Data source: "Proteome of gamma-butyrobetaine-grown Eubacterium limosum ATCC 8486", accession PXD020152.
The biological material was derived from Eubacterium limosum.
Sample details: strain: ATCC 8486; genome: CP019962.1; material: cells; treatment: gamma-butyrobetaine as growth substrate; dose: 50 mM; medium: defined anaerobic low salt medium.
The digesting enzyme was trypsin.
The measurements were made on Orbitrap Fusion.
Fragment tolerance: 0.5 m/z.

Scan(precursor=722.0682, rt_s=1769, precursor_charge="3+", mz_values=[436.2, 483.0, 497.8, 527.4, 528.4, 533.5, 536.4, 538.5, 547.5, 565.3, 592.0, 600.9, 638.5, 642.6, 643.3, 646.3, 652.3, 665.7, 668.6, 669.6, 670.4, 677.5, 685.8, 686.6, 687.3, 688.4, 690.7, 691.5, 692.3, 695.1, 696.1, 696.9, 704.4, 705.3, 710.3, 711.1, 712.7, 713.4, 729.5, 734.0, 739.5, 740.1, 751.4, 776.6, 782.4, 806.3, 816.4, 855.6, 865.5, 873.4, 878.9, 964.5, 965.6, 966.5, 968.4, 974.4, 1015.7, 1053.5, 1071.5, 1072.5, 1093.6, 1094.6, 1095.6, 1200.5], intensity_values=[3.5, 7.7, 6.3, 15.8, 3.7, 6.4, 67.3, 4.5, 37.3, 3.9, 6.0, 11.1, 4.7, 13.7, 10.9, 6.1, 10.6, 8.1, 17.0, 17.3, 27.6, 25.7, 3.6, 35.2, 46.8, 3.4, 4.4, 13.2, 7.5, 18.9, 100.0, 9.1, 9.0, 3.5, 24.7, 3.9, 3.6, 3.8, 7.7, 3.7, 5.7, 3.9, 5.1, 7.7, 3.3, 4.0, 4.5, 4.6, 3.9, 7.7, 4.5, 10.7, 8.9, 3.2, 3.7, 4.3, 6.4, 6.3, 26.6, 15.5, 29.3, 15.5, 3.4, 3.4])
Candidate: NPELKVIAVEPTGSPVLSEGK
Confidence: toss-up, 50%
Lower-ranked matches: NPEIKVIAVEPTGSPVLSEGK (toss-up, 50%)
Neutral mass: 2163.183 Da
Annotated peaks for the leading candidate: b4-H2O at 436.2, y11-H2O²⁺ at 527.4, y11²⁺ at 536.4, b10²⁺ at 547.5, y12²⁺ at 600.9, y14²⁺ at 685.8, y7 at 729.5, b8 at 865.5, y9 at 873.4, b9 at 964.5, y10 at 974.4, y11 at 1071.5, y11+i at 1072.5, b10 at 1093.6, b10+i at 1094.6, y12 at 1200.5